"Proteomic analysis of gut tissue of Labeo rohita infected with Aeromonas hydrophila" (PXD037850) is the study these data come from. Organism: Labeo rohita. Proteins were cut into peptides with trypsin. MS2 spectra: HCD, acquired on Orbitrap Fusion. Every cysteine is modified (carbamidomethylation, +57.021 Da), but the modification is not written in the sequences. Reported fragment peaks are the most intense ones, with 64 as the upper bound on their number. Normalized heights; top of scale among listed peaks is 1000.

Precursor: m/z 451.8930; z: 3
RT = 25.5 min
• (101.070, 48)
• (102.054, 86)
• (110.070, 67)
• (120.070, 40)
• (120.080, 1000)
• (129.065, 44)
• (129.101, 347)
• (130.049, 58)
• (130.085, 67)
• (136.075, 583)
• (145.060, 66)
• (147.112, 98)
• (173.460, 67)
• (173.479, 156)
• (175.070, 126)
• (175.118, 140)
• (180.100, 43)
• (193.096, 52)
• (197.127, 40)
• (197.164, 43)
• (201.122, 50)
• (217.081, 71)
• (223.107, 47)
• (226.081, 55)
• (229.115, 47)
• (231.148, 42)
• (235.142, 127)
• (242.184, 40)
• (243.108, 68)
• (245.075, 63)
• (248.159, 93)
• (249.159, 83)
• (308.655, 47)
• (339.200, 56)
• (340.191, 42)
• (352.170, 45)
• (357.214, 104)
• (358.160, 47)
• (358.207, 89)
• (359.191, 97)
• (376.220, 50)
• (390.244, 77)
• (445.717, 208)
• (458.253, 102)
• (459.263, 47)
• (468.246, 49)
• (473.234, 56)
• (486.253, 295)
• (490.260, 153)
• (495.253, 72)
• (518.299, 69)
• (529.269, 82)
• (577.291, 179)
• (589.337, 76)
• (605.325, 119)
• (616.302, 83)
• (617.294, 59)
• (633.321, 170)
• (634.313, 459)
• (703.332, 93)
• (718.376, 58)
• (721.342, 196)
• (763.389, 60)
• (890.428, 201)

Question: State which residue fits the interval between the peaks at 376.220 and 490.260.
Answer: The two peaks differ by 114.040; this matches asparagine (N), residue mass 114.043.

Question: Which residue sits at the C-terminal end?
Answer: K, lysine.

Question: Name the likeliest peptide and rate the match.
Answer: KLDEFSGSNQTK, probability 99%

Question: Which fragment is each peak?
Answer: imm Q at 101.070, imm E at 102.054, imm F at 120.080, y1-H2O at 129.101, y1-NH3 at 130.085, SG internal at 145.060, y1 at 147.112, y3-NH3++ at 180.100, LD-CO internal at 201.122, DE-CO internal at 217.081, LD internal at 229.115, b2 at 242.184, NQ internal at 243.108, DE internal at 245.075, y2 at 248.159, b5-NH3++ at 308.655, b3-H2O at 339.200, b6-NH3++ at 352.170, b3 at 357.214, LDE internal at 358.160, y3-H2O at 358.207, y3-NH3 at 359.191, y3 at 376.220, b4-H2O at 468.246, y4-NH3 at 473.234, b4 at 486.253, y4 at 490.260, y5 at 577.291, a5 at 605.325, b5-NH3 at 616.302, y6-NH3 at 617.294, b5 at 633.321, y6 at 634.313, b6-NH3 at 703.332, y7 at 721.342

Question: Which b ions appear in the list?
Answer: b2, b3, b4 and b5.

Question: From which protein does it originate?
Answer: von Willebrand factor A domain-containing 7-like protein (ROHU_035706, A0A498LD80), residues 87 to 98; it is shared, with other genes numbering 1.

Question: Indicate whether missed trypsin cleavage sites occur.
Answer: 1 (after K1).